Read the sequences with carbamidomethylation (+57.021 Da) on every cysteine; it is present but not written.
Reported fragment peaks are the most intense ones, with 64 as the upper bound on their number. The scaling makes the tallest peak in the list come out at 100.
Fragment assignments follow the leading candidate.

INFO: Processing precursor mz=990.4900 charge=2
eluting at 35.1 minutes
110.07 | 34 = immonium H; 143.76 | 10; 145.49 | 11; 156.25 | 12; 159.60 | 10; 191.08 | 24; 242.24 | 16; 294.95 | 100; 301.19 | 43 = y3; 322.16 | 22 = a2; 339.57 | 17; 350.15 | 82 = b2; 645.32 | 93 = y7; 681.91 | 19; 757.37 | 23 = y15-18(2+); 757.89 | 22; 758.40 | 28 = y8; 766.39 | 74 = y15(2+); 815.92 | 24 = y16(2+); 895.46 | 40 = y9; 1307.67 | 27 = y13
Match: YWVHSGQQVHLGSAEGPK
Reliability: good
Modified residues: none
Elemental formula: C89H130N26O26
Monoisotopic mass: 1978.9650 Da
Precursor mass error: +0.2 ppm
Matched intensity: 67%
Taxon: Homo sapiens

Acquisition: The sample derives from Homo sapiens. For digestion, trypsin was used. How were the ions fragmented? By HCD.